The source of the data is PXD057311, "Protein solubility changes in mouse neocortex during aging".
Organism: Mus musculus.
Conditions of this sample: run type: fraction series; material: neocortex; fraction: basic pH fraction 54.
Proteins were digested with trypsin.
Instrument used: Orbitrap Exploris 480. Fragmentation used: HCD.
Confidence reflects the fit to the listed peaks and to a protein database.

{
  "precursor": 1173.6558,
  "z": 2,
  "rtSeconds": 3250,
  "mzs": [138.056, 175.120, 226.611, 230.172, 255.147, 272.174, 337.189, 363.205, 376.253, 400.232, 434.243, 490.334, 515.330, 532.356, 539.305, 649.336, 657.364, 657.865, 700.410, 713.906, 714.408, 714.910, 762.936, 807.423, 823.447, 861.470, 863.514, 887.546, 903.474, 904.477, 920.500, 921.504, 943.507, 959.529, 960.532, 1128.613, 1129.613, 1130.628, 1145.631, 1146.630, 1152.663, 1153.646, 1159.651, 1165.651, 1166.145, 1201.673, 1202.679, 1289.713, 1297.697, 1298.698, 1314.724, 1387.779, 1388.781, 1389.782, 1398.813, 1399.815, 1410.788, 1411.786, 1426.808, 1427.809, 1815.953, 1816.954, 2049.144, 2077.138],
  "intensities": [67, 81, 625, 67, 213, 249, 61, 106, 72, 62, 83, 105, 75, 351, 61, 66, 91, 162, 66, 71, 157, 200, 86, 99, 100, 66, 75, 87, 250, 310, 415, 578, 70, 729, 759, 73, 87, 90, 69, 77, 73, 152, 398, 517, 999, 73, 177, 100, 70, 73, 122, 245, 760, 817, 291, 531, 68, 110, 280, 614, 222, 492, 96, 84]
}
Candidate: (tmtpro)-ARPAGSDVSPALPPPAASQPR, very strong
Mods: a TMTpro tag on the N-terminus; Monoisotopic mass: 2345.2776 Da; Precursor mass error: +8.3 ppm; Matched intensity: 34%; Bonds covered: 10 of 20
Explained peaks:
175.12	y1
255.15	y2-NH3
272.17	y2
337.19	PPAA internal
363.21	PPPA internal
376.25	b1
400.23	y3
434.24	PPPAA internal
515.33	b2-NH3
532.36	b2
657.36	b11++
713.91	b12++
823.45	y8
903.47	y9-NH3
920.50	y9
959.53	b7
960.53	b7 M+1
1128.61	b9-NH3
1129.61	b9-NH3 M+1
1145.63	b9
1146.63	b9 M+1
1201.67	y12
1387.78	y14
1398.81	a12
1426.81	b12